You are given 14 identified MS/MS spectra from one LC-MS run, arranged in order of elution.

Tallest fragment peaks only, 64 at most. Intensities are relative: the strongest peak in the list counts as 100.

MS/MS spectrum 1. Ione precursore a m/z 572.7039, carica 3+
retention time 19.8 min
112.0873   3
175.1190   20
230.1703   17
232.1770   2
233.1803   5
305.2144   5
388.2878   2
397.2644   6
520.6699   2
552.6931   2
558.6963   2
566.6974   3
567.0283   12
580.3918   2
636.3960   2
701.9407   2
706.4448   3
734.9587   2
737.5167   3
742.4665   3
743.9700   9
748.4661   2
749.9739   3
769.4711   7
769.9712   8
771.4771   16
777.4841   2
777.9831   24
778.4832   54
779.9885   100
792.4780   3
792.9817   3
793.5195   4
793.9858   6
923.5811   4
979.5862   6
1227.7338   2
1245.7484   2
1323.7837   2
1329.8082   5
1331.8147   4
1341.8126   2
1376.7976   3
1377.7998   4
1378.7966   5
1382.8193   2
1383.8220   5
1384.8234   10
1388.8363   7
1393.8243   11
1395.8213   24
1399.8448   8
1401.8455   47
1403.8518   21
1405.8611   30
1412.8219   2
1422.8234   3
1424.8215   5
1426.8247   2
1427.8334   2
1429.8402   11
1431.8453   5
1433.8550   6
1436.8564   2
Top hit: (+304.21)-K(+304.21)GESVK(+304.21)R [fairly high]
Mods: a TMTpro tag on the N-terminus, a TMTpro tag on K1 and a TMTpro tag on K6
Protein: Poly(rC)-binding protein 1 (PCBP1, Q15365)
Measured neutral mass: 1715.090 Da
Peaks accounted for: 175.1190 -> y1; 793.5195 -> y4; 397.2644 -> y4^2; 979.5862 -> y6; 737.5167 -> b1; 923.5811 -> b3; 566.6974 -> p-H2O^3; 567.0283 -> p-NH3^3; 112.0873 -> R-NH3 immonium; 305.2144 -> whole tag

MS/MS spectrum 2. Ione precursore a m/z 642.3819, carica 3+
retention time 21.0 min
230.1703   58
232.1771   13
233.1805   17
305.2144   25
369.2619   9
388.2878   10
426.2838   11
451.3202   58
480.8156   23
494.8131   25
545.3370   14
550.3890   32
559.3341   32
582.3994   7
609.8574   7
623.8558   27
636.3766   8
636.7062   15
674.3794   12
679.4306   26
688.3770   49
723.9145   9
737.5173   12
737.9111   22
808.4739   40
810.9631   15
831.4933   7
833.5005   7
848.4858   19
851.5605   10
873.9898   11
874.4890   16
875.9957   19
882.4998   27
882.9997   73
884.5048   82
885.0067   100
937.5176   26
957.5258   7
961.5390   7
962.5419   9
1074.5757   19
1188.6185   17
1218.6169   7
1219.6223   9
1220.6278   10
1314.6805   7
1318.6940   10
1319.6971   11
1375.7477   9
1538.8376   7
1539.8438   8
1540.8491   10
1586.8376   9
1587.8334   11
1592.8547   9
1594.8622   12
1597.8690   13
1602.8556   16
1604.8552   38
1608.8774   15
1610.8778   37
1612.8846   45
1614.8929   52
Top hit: (+304.21)-K(+304.21)NHEEEVK(+304.21) [high]
Mods: a TMTpro tag on the N-terminus, a TMTpro tag on K1 and a TMTpro tag on K8
Protein: Keratin, type I cytoskeletal 18 (KRT18, P05783)
Measured neutral mass: 1924.124 Da
Peaks accounted for: 451.3202 -> y1; 550.3890 -> y2; 679.4306 -> y3; 808.4739 -> y4; 937.5176 -> y5; 1074.5757 -> y6; 1188.6185 -> y7; 737.5173 -> b1; 369.2619 -> b1^2; 851.5605 -> b2; 426.2838 -> b2^2; 494.8131 -> b3^2; 559.3341 -> b4^2; 623.8558 -> b5^2; 1375.7477 -> b6; 688.3770 -> b6^2; 737.9111 -> b7^2; 636.3766 -> p-H2O^3; 636.7062 -> p-NH3^3; 305.2144 -> whole tag

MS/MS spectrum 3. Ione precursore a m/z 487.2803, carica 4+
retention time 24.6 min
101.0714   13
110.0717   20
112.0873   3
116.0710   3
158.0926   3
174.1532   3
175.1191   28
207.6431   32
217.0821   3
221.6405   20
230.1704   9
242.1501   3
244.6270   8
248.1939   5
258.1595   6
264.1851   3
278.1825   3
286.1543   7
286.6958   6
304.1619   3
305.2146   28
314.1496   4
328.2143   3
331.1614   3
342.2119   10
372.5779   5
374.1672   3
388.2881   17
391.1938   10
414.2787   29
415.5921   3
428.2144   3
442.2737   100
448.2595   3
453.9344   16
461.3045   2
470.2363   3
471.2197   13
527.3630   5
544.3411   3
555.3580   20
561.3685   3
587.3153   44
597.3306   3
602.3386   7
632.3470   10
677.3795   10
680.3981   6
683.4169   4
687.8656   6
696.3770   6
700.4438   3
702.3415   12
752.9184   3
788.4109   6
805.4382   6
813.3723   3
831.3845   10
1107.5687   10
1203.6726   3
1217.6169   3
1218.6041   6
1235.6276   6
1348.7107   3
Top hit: (+304.21)-HIQK(+304.21)EDVPSER [high]
Mods: a TMTpro tag on the N-terminus and a TMTpro tag on K4
Protein: Alpha-S1-casein (CSN1S1, P02662)
Measured neutral mass: 1945.092 Da
Peaks accounted for: 175.1191 -> y1; 304.1619 -> y2; 391.1938 -> y3; 244.6270 -> y4^2; 587.3153 -> y5; 702.3415 -> y6; 831.3845 -> y7; 632.3470 -> y8^2; 696.3770 -> y9^2; 752.9184 -> y10^2; 442.2737 -> b1; 221.6405 -> b1^2; 555.3580 -> b2; 278.1825 -> b2^2; 683.4169 -> b3; 342.2119 -> b3^2; 372.5779 -> b4^3; 415.5921 -> b5^3; 680.3981 -> b6^2; 453.9344 -> b6^3; 158.0926 -> y1-NH3; 286.1543 -> y2-H2O; 374.1672 -> y3-NH3; 470.2363 -> y4-H2O; 471.2197 -> y4-NH3; 813.3723 -> y7-H2O; 687.8656 -> y9-NH3^2; 414.2787 -> a1; 527.3630 -> a2; 217.0821 -> SE internal; 242.1501 -> IQ internal; 561.3685 -> QK(+304.21) internal; 677.3795 -> K(+304.21)ED internal; 805.4382 -> QK(+304.21)ED internal; 101.0714 -> Q immonium; 110.0717 -> H immonium; 112.0873 -> R-NH3 immonium; 305.2146 -> whole tag

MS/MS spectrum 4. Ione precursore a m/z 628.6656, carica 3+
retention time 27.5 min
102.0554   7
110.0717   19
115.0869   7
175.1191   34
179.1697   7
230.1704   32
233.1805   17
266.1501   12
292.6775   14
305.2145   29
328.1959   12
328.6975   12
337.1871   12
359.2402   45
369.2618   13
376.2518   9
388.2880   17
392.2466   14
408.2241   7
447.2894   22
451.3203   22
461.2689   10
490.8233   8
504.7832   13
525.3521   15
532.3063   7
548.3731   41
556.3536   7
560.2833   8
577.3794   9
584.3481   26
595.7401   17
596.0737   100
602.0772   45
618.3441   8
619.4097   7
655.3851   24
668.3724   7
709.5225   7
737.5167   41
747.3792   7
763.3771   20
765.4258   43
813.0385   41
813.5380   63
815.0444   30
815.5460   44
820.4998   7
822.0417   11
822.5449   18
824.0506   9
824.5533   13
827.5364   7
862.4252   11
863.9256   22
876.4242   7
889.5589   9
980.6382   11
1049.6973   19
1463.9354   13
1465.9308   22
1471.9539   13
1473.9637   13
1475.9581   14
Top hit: (+304.21)-SPEEESRPPPDLAR [high]
Mods: a TMTpro tag on the N-terminus
Protein: RNA polymerase II-associated protein 1 (RPAP1, Q9BWH6)
Measured neutral mass: 1882.975 Da
Peaks accounted for: 175.1191 -> y1; 359.2402 -> y3; 668.3724 -> y6; 765.4258 -> y7; 461.2689 -> y8^2; 504.7832 -> y9^2; 392.2466 -> b1; 618.3441 -> b3; 747.3792 -> b4; 876.4242 -> b5; 560.2833 -> b7^2; 763.3771 -> b11^2; 102.0554 -> E immonium; 305.2145 -> whole tag

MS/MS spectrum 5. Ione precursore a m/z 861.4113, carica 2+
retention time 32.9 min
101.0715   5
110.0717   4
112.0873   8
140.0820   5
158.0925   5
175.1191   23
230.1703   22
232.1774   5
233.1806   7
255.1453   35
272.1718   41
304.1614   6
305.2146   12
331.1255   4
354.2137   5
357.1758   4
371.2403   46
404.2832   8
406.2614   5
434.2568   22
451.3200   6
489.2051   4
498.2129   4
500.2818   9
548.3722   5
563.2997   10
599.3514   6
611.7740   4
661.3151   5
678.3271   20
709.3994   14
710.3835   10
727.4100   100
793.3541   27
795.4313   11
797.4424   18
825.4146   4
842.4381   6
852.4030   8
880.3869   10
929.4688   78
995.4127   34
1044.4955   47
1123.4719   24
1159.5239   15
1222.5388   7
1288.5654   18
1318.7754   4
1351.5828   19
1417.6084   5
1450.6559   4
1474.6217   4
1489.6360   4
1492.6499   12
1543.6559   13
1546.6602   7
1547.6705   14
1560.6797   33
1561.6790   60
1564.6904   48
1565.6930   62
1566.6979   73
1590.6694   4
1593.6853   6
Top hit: (+304.21)-EEDDSDQVEVPR [high]
Mods: a TMTpro tag on the N-terminus
Protein: G patch domain-containing protein 1 (GPATCH1, Q9BRR8)
Measured neutral mass: 1720.808 Da
Peaks accounted for: 175.1191 -> y1; 272.1718 -> y2; 371.2403 -> y3; 500.2818 -> y4; 599.3514 -> y5; 727.4100 -> y6; 842.4381 -> y7; 929.4688 -> y8; 1044.4955 -> y9; 1159.5239 -> y10; 1288.5654 -> y11; 434.2568 -> b1; 563.2997 -> b2; 678.3271 -> b3; 793.3541 -> b4; 880.3869 -> b5; 995.4127 -> b6; 1123.4719 -> b7; 1222.5388 -> b8; 1351.5828 -> b9; 1450.6559 -> b10; 158.0925 -> y1-NH3; 255.1453 -> y2-NH3; 354.2137 -> y3-NH3; 709.3994 -> y6-H2O; 710.3835 -> y6-NH3; 825.4146 -> y7-NH3; 406.2614 -> a1; 852.4030 -> p-H2O^2; 331.1255 -> SDQ internal; 357.1758 -> QVE internal; 101.0715 -> Q immonium; 112.0873 -> R-NH3 immonium; 305.2146 -> whole tag

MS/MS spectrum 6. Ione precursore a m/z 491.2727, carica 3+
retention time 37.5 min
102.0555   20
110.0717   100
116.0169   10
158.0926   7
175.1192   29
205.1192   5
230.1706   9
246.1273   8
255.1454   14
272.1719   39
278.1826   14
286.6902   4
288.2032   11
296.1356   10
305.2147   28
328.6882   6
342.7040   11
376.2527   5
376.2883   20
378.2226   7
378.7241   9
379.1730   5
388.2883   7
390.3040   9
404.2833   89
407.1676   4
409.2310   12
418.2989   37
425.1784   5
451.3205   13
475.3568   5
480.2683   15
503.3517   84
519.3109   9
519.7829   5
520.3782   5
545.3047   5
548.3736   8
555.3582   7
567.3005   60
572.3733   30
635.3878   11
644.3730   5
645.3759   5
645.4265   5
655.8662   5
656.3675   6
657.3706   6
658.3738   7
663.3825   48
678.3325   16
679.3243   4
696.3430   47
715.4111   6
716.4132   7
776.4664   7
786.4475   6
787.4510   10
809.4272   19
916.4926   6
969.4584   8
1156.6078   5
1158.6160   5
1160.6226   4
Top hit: (+304.21)-VVC(+57.02)LESAHPR [high]
Mods: a TMTpro tag on the N-terminus and carbamidomethylation on C3
Protein: LEM domain-containing protein 2 (LEMD2, Q8NC56)
Measured neutral mass: 1470.796 Da
Peaks accounted for: 175.1192 -> y1; 272.1719 -> y2; 409.2310 -> y3; 205.1192 -> y3^2; 480.2683 -> y4; 567.3005 -> y5; 696.3430 -> y6; 809.4272 -> y7; 969.4584 -> y8; 404.2833 -> b1; 503.3517 -> b2; 663.3825 -> b3; 776.4664 -> b4; 158.0926 -> y1-NH3; 255.1454 -> y2-NH3; 678.3325 -> y6-H2O; 645.3759 -> b3-H2O; 376.2883 -> a1; 475.3568 -> a2; 635.3878 -> a3; 296.1356 -> SAH internal; 425.1784 -> ESAH internal; 102.0555 -> E immonium; 110.0717 -> H immonium; 305.2147 -> whole tag

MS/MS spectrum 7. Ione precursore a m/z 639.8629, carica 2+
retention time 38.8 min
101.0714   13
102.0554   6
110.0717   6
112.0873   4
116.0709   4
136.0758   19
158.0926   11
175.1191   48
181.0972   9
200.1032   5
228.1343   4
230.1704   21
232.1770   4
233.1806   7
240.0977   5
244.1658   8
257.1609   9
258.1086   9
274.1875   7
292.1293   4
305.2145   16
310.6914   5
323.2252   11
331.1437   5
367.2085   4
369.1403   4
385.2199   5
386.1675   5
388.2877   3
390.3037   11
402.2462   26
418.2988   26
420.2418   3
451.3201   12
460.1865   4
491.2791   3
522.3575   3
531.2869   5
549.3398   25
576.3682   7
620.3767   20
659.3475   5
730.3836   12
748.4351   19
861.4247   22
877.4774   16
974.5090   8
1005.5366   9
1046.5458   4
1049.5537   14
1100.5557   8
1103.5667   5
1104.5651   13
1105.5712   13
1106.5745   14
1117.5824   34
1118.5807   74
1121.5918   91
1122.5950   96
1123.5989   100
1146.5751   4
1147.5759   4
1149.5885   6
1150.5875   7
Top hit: (+304.21)-LMAQEQVR [high]
Mods: a TMTpro tag on the N-terminus
Protein: PHD finger protein 3 (PHF3, Q92576)
Measured neutral mass: 1277.711 Da
Peaks accounted for: 175.1191 -> y1; 274.1875 -> y2; 402.2462 -> y3; 531.2869 -> y4; 659.3475 -> y5; 730.3836 -> y6; 861.4247 -> y7; 418.2988 -> b1; 549.3398 -> b2; 620.3767 -> b3; 748.4351 -> b4; 877.4774 -> b5; 1005.5366 -> b6; 158.0926 -> y1-NH3; 257.1609 -> y2-NH3; 385.2199 -> y3-NH3; 390.3037 -> a1; 331.1437 -> MAQ internal; 386.1675 -> QEQ internal; 460.1865 -> MAQE internal; 101.0714 -> Q immonium; 102.0554 -> E immonium; 112.0873 -> R-NH3 immonium; 305.2145 -> whole tag

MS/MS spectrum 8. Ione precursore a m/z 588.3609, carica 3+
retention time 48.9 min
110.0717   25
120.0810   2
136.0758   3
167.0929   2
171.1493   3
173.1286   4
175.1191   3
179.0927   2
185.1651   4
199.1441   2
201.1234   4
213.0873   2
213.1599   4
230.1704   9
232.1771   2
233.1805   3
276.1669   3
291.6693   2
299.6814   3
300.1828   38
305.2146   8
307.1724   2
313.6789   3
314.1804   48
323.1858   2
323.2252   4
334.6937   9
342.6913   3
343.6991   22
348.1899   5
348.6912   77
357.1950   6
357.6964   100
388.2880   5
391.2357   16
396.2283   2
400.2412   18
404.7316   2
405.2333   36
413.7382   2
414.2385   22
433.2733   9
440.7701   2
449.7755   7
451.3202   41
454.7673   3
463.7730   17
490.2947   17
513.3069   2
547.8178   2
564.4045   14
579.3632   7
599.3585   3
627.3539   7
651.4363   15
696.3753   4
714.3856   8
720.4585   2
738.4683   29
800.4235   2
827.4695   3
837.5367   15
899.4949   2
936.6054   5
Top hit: (+304.21)-QGHSIVVSSLK(+304.21) [high]
Mods: a TMTpro tag on the N-terminus and a TMTpro tag on K11
Protein: TELO2-interacting protein 1 homolog (TTI1, O43156)
Measured neutral mass: 1762.061 Da
Peaks accounted for: 451.3202 -> y1; 564.4045 -> y2; 651.4363 -> y3; 738.4683 -> y4; 837.5367 -> y5; 936.6054 -> y6; 433.2733 -> b1; 490.2947 -> b2; 627.3539 -> b3; 314.1804 -> b3^2; 714.3856 -> b4; 357.6964 -> b4^2; 827.4695 -> b5; 414.2385 -> b5^2; 463.7730 -> b6^2; 513.3069 -> b7^2; 720.4585 -> y4-H2O; 696.3753 -> b4-H2O; 348.6912 -> b4-H2O^2; 405.2333 -> b5-H2O^2; 454.7673 -> b6-H2O^2; 547.8178 -> b8-H2O^2; 599.3585 -> a3; 171.1493 -> VV-CO internal; 173.1286 -> SI-CO internal; 185.1651 -> IV-CO internal; 199.1441 -> VV internal; 201.1234 -> SI internal; 213.1599 -> IV internal; 110.0717 -> H immonium; 305.2146 -> whole tag

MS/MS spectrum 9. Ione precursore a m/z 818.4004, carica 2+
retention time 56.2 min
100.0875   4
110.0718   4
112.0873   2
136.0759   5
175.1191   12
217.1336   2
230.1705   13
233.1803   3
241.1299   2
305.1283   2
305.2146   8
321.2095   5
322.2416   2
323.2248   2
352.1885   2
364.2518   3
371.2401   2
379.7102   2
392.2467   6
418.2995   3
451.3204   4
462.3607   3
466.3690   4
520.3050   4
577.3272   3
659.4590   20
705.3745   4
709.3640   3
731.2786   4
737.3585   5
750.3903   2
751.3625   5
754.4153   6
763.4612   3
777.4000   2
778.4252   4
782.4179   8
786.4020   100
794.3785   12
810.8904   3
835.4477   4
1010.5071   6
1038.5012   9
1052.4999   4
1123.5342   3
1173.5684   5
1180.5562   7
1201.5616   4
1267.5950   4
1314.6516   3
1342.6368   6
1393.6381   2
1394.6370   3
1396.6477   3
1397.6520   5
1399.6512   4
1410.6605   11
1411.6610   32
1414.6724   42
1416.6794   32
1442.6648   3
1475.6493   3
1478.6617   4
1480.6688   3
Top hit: (+304.21)-SGAGC(+57.02)GPFYLM(+15.99)R [fairly high]
Mods: a TMTpro tag on the N-terminus, carbamidomethylation on C5 and oxidation on M11
Protein: Mediator of RNA polymerase II transcription subunit 19 (MED19, A0JLT2)
Measured neutral mass: 1634.786 Da
Peaks accounted for: 175.1191 -> y1; 392.2467 -> b1; 520.3050 -> b3; 577.3272 -> b4; 737.3585 -> b5; 794.3785 -> b6; 1038.5012 -> b8; 1201.5616 -> b9; 1314.6516 -> b10; 305.1283 -> y2-NH3; 371.2401 -> y3-CH4SO; 778.4252 -> y6-CH4SO; 835.4477 -> y7-CH4SO; 1052.4999 -> y9-CH4SO; 1123.5342 -> y10-CH4SO; 1180.5562 -> y11-CH4SO; 364.2518 -> a1; 709.3640 -> a5; 1010.5071 -> a8; 1173.5684 -> a9; 786.4020 -> p-CH4SO^2; 112.0873 -> R-NH3 immonium; 136.0759 -> Y immonium; 305.2146 -> whole tag

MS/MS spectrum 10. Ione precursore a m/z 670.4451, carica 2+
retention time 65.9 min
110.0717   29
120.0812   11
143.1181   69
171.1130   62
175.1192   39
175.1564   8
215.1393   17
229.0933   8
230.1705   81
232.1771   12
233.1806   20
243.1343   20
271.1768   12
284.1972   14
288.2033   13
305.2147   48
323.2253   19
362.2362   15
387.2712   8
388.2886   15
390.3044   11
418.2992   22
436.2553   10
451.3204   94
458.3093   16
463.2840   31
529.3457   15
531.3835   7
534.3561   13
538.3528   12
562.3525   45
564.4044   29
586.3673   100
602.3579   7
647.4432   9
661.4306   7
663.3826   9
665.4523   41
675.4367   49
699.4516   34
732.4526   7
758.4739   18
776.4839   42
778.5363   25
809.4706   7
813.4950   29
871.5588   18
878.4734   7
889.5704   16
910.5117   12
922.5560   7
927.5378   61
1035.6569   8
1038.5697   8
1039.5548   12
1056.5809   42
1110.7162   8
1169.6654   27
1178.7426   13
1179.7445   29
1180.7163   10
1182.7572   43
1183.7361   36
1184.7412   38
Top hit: (+304.21)-GTVLTIK(+304.21) [high]
Mods: a TMTpro tag on the N-terminus and a TMTpro tag on K7
Protein: Protein RRP5 homolog (PDCD11, Q14690)
Measured neutral mass: 1338.876 Da
Peaks accounted for: 451.3204 -> y1; 564.4044 -> y2; 665.4523 -> y3; 778.5363 -> y4; 362.2362 -> b1; 463.2840 -> b2; 562.3525 -> b3; 675.4367 -> b4; 776.4839 -> b5; 889.5704 -> b6; 647.4432 -> y3-H2O; 758.4739 -> b5-H2O; 871.5588 -> b6-H2O; 534.3561 -> a3; 305.2147 -> whole tag

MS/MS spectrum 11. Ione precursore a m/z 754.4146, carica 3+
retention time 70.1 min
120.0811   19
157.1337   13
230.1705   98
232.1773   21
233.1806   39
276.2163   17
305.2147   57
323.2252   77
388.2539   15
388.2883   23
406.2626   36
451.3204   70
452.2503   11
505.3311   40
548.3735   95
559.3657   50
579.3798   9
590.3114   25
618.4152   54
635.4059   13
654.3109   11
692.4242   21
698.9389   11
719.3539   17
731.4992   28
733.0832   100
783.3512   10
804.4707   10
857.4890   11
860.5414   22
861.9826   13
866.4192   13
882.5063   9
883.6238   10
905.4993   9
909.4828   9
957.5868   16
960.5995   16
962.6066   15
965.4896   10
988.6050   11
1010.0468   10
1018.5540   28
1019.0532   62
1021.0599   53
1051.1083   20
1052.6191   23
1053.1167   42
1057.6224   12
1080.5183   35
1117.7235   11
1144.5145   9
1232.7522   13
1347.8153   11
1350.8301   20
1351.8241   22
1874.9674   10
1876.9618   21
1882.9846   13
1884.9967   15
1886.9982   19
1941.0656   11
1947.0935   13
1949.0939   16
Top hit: (+304.21)-M(+15.99)SDEFVDSFK(+304.21)K(+304.21) [fairly high]
Mods: a TMTpro tag on the N-terminus, oxidation on M1, a TMTpro tag on K10 and a TMTpro tag on K11
Protein: Bcl2-associated agonist of cell death (BAD, Q92934)
Measured neutral mass: 2260.222 Da
Peaks accounted for: 451.3204 -> y1; 883.6238 -> y2; 1117.7235 -> y4; 559.3657 -> y4^2; 1232.7522 -> y5; 804.4707 -> y8^2; 861.9826 -> y9^2; 905.4993 -> y10^2; 452.2503 -> b1; 654.3109 -> b3; 783.3512 -> b4; 1144.5145 -> b7; 590.3114 -> b3-CH4SO; 719.3539 -> b4-CH4SO; 866.4192 -> b5-CH4SO; 965.4896 -> b6-CH4SO; 1080.5183 -> b7-CH4SO; 733.0832 -> p-CH4SO^3; 120.0811 -> F immonium; 305.2147 -> whole tag

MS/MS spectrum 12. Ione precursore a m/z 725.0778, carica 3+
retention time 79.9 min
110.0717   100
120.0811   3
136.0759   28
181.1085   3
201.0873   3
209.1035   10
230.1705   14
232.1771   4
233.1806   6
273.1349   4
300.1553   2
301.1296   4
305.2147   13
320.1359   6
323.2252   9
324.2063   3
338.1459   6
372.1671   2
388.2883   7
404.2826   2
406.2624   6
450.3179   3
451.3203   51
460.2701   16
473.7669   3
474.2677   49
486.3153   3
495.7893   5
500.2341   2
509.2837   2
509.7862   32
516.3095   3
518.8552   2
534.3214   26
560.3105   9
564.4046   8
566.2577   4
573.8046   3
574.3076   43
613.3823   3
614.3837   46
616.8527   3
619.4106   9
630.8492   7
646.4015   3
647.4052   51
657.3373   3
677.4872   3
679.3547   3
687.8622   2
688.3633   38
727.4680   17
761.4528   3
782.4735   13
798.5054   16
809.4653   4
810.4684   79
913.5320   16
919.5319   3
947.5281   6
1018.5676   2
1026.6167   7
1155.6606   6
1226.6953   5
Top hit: (+304.21)-TQLYHAEIDALYK(+304.21) [high]
Mods: a TMTpro tag on the N-terminus and a TMTpro tag on K13
Protein: Tetratricopeptide repeat protein 13 (TTC13, Q8NBP0)
Measured neutral mass: 2172.212 Da
Peaks accounted for: 451.3203 -> y1; 614.3837 -> y2; 727.4680 -> y3; 798.5054 -> y4; 913.5320 -> y5; 1026.6167 -> y6; 1155.6606 -> y7; 1226.6953 -> y8; 406.2624 -> b1; 534.3214 -> b2; 647.4052 -> b3; 810.4684 -> b4; 947.5281 -> b5; 474.2677 -> b5^2; 1018.5676 -> b6; 509.7862 -> b6^2; 574.3076 -> b7^2; 630.8492 -> b8^2; 688.3633 -> b9^2; 516.3095 -> b2-H2O; 679.3547 -> b9-H2O^2; 619.4106 -> a3; 782.4735 -> a4; 919.5319 -> a5; 181.1085 -> HA-CO internal; 201.0873 -> AE internal; 209.1035 -> HA internal; 273.1349 -> YH-CO internal; 300.1553 -> IDA internal; 301.1296 -> YH internal; 320.1359 -> HAE-H2O internal; 338.1459 -> HAE internal; 372.1671 -> YHA internal; 110.0717 -> H immonium; 136.0759 -> Y immonium; 305.2147 -> whole tag

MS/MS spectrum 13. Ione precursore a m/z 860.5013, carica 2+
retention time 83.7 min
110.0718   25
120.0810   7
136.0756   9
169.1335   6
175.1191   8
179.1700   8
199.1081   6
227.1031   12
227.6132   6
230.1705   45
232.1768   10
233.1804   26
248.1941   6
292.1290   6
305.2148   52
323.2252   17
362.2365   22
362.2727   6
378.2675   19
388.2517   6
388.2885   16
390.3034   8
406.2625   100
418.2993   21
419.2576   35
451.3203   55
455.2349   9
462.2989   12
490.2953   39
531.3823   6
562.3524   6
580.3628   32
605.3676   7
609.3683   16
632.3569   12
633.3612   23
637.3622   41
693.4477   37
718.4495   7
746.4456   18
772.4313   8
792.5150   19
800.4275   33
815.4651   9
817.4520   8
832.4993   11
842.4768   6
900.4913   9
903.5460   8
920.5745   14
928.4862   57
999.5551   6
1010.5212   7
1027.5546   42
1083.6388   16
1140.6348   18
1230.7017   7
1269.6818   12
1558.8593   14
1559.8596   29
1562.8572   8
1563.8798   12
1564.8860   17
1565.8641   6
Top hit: (+304.21)-NAFYQVIEK(+304.21) [high]
Mods: a TMTpro tag on the N-terminus and a TMTpro tag on K9
Protein: Telomerase-binding protein EST1A (SMG6, Q86US8)
Measured neutral mass: 1718.988 Da
Peaks accounted for: 451.3203 -> y1; 580.3628 -> y2; 693.4477 -> y3; 792.5150 -> y4; 920.5745 -> y5; 1083.6388 -> y6; 1230.7017 -> y7; 419.2576 -> b1; 490.2953 -> b2; 637.3622 -> b3; 800.4275 -> b4; 928.4862 -> b5; 1027.5546 -> b6; 1140.6348 -> b7; 1269.6818 -> b8; 562.3524 -> y2-H2O; 388.2517 -> y4-NH3^2; 903.5460 -> y5-NH3; 1010.5212 -> b6-NH3; 462.2989 -> a2; 609.3683 -> a3; 772.4313 -> a4; 900.4913 -> a5; 999.5551 -> a6; 292.1290 -> YQ internal; 120.0810 -> F immonium; 136.0756 -> Y immonium; 305.2148 -> whole tag

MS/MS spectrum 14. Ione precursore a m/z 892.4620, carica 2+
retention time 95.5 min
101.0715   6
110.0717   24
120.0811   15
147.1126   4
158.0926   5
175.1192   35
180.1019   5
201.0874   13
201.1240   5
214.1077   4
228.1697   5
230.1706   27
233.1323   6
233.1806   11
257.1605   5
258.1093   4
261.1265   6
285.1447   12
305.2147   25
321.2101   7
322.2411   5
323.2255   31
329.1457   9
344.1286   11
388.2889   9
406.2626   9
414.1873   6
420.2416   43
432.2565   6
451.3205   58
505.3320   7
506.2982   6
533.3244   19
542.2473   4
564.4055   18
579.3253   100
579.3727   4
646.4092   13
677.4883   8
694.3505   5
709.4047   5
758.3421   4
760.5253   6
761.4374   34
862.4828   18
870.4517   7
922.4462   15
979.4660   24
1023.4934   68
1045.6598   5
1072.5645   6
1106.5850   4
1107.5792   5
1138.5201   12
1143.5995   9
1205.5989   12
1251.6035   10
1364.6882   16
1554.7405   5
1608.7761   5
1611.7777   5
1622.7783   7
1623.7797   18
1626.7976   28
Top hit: (+304.21)-DIIDTPMDFGTVR [high]
Mods: a TMTpro tag on the N-terminus
Protein: Bromodomain and WD repeat-containing protein 1 (BRWD1, Q9NSI6)
Measured neutral mass: 1782.909 Da
Peaks accounted for: 175.1192 -> y1; 432.2565 -> y4; 579.3253 -> y5; 694.3505 -> y6; 922.4462 -> y8; 1023.4934 -> y9; 1138.5201 -> y10; 1251.6035 -> y11; 1364.6882 -> y12; 420.2416 -> b1; 533.3244 -> b2; 646.4092 -> b3; 761.4374 -> b4; 862.4828 -> b5; 1205.5989 -> b8; 158.0926 -> y1-NH3; 257.1605 -> y2-NH3; 1072.5645 -> b7-H2O; 505.3320 -> a2; 201.1240 -> TV internal; 344.1286 -> PMD internal; 120.0811 -> F immonium; 305.2147 -> whole tag

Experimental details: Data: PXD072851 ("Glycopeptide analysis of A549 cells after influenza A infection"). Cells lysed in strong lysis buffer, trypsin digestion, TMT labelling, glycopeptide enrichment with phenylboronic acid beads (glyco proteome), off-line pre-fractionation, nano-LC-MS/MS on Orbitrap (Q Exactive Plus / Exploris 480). The sample: organism: Homo sapiens; influenza A virus; strain: A549; material: cells; fraction: F14. Protease used: trypsin. Fragment ions were generated by HCD.